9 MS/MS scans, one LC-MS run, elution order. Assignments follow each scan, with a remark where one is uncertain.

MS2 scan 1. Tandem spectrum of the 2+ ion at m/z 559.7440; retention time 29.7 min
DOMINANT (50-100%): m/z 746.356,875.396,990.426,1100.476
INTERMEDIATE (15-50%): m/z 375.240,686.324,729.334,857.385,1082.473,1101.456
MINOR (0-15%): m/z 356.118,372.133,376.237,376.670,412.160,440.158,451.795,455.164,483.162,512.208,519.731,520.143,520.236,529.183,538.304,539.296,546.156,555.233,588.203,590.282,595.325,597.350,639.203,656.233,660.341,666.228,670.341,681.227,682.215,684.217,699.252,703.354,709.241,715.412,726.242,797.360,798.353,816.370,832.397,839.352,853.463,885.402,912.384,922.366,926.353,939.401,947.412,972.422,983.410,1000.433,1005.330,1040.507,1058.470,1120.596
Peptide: QDDGQDRER
Confidence in the match: 0.85
Calculated mass: 1117.4748 Da | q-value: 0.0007 | Observed mass: 1117.473 Da
Marked peaks: 686.324 -> y5-NH3; 703.354 -> y5; 857.385 -> y7-H2O; 875.396 -> y7; 926.353 -> b8-H2O; 972.422 -> y8-H2O; 990.426 -> y8

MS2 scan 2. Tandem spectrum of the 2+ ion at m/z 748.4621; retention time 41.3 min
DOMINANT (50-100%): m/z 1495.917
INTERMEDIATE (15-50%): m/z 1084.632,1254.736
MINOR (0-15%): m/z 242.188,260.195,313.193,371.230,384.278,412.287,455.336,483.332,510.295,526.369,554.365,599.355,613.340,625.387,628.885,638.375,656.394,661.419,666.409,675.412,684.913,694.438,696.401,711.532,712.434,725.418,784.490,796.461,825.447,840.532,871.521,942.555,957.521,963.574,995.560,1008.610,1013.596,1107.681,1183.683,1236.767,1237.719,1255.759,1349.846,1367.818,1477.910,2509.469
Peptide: KIAVAAASKPAVEIK
Confidence in the match: 0.99
Calculated mass: 1494.9134 Da | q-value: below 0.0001 | Observed mass: 1494.910 Da
Marked peaks: 242.188 -> b2; 260.195 -> y2; 371.230 -> y3-H2O; 412.287 -> b4; 483.332 -> b5; 526.369 -> a6; 554.365 -> b6; 638.375 -> y6-H2O; 656.394 -> y6; 666.409 -> b14-H2O 2+; 675.412 -> b14 2+; 712.434 -> b8; 784.490 -> y7; 840.532 -> b9; 871.521 -> y8; 942.555 -> y9; 1008.610 -> b11; 1013.596 -> y10; 1084.632 -> y11; 1107.681 -> b12; 1183.683 -> y12; 1237.719 -> y13-NH3; 1254.736 -> y13; 1367.818 -> y14; 1495.917 -> prec

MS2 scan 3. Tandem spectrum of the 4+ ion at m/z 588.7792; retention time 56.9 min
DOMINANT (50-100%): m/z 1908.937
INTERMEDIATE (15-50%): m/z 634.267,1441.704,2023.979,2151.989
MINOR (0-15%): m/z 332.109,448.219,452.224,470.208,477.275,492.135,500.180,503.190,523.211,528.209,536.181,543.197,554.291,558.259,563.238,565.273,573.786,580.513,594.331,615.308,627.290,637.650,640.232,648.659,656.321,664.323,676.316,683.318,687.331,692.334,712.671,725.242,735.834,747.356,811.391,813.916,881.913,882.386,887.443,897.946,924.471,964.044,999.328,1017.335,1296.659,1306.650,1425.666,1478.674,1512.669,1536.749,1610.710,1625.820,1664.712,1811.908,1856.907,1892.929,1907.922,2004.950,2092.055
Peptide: AQEDPGEALHSALSDRDEAVNK
Confidence in the match: 0.90
Calculated mass: 2351.0989 Da | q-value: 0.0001 | Observed mass: 2351.088 Da
Marked peaks: 523.211 -> b5-H2O; 565.273 -> y10-NH3 2+; 573.786 -> y10 2+; 897.946 -> y17-NH3 2+; 1441.704 -> y13; 1536.749 -> y14-H2O; 1625.820 -> y15; 1811.908 -> y17; 1908.937 -> y18; 2023.979 -> y19

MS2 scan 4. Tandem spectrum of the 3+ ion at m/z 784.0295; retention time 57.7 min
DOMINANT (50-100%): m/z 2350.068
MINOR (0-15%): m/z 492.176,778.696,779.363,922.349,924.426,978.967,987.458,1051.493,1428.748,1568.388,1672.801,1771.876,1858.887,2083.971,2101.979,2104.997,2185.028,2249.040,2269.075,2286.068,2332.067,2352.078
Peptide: TM(+15.99)QDSVEDFKTKYEEEINK
Confidence in the match: 0.90
Calculated mass: 2349.0682 Da | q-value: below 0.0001 | Observed mass: 2349.067 Da
Marked peaks: 492.176 -> b4; 922.349 -> b8; 924.426 -> y7; 978.967 -> y16-NH3 2+; 987.458 -> y16 2+; 1051.493 -> y17 2+; 1428.748 -> y11; 1672.801 -> y13; 1771.876 -> y14; 1858.887 -> y15; 2083.971 -> y17-H2O; 2101.979 -> y17; 2185.028 -> y18-CH4SO; 2249.040 -> y18; 2350.068 -> prec

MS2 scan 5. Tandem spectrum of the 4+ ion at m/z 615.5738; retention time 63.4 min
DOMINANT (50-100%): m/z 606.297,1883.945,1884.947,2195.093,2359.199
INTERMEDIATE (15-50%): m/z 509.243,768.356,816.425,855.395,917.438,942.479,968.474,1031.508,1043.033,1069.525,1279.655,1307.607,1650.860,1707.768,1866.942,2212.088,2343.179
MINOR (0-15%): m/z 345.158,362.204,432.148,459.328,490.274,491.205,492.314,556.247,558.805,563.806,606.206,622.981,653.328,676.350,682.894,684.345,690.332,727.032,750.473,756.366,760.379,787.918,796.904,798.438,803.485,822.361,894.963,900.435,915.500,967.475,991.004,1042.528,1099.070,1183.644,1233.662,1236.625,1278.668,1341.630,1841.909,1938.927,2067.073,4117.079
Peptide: FIFLTTAVTNSARLMEAMSEVK
Confidence in the match: 0.50
Alternatives: VFQSLPHENKPLTLSNYQTNK selected as M+1, 0.10
More than one sequence is compatible with the scan.
Observed mass: 2458.266 Da
Marked peaks (best match): 676.350 -> y12 2+; 991.004 -> b18-NH3 2+; 1043.033 -> b19 2+; 1866.942 -> b17; 1938.927 -> y18; 2067.073 -> b19-H2O

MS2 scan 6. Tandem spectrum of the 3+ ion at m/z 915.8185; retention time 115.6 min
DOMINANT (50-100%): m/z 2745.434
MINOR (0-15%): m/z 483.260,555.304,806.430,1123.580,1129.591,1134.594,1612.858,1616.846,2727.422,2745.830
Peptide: RSPDVLKDFAPGSQLPILLYDSDAK
Confidence in the match: 0.60
Observed mass: 2744.434 Da
Marked peaks: 806.430 -> b15 2+; 1129.591 -> b10; 1134.594 -> y10; 1616.846 -> y15; 2745.434 -> prec

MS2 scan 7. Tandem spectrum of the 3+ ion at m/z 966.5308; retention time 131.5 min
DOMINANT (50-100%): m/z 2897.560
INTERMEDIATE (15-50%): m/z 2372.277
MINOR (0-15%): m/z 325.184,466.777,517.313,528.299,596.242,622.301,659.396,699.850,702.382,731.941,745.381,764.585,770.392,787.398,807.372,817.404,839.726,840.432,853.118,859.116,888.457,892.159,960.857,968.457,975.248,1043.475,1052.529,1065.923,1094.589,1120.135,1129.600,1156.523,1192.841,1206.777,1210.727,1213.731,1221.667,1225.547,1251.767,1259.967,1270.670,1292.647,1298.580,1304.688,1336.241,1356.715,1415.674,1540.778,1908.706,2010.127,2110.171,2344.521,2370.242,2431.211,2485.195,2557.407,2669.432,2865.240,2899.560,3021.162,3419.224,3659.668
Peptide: VELNALM(+15.99)TDETISNVPILILGNKIDR
Confidence in the match: 0.90
Calculated mass: 2896.5580 Da | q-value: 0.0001 | Observed mass: 2896.571 Da
Marked peaks: 702.382 -> y6; 787.398 -> b7; 888.457 -> b8; 960.857 -> prec-NH3 3+; 1129.600 -> y20 2+; 1221.667 -> y22 2+; 1251.767 -> y11; 1304.688 -> b24 2+; 1415.674 -> b13-H2O; 2010.127 -> y18; 2669.432 -> y24; 2897.560 -> prec

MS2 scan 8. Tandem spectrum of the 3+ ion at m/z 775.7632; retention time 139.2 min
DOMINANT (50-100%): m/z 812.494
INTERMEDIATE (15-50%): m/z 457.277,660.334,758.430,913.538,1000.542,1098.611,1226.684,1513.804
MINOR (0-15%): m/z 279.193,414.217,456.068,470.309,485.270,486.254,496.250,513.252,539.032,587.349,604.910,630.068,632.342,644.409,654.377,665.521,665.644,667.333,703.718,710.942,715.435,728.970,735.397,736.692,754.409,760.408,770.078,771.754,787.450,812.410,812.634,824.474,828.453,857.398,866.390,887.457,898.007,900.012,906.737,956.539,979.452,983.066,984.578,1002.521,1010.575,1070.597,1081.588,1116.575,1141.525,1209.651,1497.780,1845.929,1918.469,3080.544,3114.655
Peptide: VDQGLFVQLVQANTPASLVGLR
Confidence in the match: 0.90
Calculated mass: 2324.2852 Da | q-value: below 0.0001 | Observed mass: 2324.268 Da
Marked peaks: 279.193 -> y5 2+; 457.277 -> y9 2+; 632.342 -> a6; 644.409 -> y6; 654.377 -> y13-H2O 2+; 660.334 -> b6; 715.435 -> y7; 812.494 -> y8; 824.474 -> y16-H2O 2+; 887.457 -> b8; 898.007 -> y17-H2O 2+; 913.538 -> y9; 983.066 -> y19-H2O 2+; 1000.542 -> b9; 1010.575 -> y10-NH3; 1081.588 -> b10-H2O; 1098.611 -> y11; 1209.651 -> b11-H2O; 1226.684 -> y12; 1513.804 -> b14

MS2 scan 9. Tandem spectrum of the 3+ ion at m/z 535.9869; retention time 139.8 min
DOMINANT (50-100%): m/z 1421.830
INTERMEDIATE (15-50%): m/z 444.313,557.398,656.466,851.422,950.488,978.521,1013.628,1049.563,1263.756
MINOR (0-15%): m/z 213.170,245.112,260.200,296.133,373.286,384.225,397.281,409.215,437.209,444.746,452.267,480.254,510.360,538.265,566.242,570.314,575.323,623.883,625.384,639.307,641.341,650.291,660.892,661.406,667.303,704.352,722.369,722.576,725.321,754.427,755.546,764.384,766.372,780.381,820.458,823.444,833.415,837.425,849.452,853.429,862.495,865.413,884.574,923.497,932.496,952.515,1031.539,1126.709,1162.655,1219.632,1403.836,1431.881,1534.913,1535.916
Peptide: ALTGHLEEVVLALLK
Confidence in the match: 0.99
Calculated mass: 1604.9501 Da | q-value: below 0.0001 | Observed mass: 1604.939 Da
Marked peaks: 260.200 -> y2; 296.133 -> int TGH; 373.286 -> y3; 397.281 -> int VLAL; 409.215 -> int LTGH; 437.209 -> int GHLE; 444.313 -> y4; 480.254 -> b5; 557.398 -> y5; 575.323 -> b6-H2O; 623.883 -> y11-NH3 2+; 656.466 -> y6; 660.892 -> y12 2+; 722.369 -> b7; 755.546 -> y7; 833.415 -> b8-H2O; 851.422 -> b8; 884.574 -> y8; 932.496 -> b9-H2O; 950.488 -> b9; 1013.628 -> y9; 1031.539 -> b10-H2O; 1049.563 -> b10; 1126.709 -> y10; 1162.655 -> b11; 1263.756 -> y11; 1403.836 -> y13-H2O; 1421.830 -> y13; 1534.913 -> y14; 1535.916 -> y14 isotope

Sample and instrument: The origin of the sample is Homo sapiens. Recorded for this sample: material: esophageal biopsy. The proteins had been digested by trypsin. Run on timsTOF Pro 2.